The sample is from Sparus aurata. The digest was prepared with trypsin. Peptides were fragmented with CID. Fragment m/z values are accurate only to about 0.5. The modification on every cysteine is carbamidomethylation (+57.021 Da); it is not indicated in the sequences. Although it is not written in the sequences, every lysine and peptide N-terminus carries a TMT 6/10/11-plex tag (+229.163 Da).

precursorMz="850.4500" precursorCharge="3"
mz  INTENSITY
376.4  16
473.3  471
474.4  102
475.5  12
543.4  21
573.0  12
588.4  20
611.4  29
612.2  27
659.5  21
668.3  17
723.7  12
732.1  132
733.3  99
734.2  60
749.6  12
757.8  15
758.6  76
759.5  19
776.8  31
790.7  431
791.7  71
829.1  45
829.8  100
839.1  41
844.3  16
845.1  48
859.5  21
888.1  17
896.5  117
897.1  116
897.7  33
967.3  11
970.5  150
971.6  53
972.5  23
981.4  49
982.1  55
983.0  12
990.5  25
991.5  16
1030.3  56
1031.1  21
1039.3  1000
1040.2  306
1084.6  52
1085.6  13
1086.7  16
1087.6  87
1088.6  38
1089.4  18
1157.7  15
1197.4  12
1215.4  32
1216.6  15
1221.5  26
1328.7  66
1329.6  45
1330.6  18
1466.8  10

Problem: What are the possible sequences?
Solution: CVGIAEIDGAIHNPDGIDPK
Conf.: near certain

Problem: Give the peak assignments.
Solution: 473.3: y2 | 474.4: y2 iso1 | 588.4: y3 | 611.4: y9++ | 732.1: y12++ | 758.6: y5 | 759.5: y5 iso1 | 790.7: b13++ | 829.8: b14-H2O++ | 839.1: b14++ | 859.5: b6 | 896.5: b15++ | 970.5: y7 | 971.6: y7 iso1 | 981.4: b17++ | 1039.3: b18++ | 1084.6: y8 | 1085.6: y8 iso1 | 1087.6: b8 | 1088.6: b8 iso1 | 1221.5: y9 | 1328.7: b11 | 1329.6: b11 iso1

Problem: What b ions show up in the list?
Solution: b6, b8, b11, b13, b14, b15, b17 and b18.

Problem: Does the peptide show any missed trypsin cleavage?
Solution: None.

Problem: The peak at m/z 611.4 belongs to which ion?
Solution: That peak, m/z 611.4, is y9++: the last 9 residues (HNPDGIDPK), charge 2+.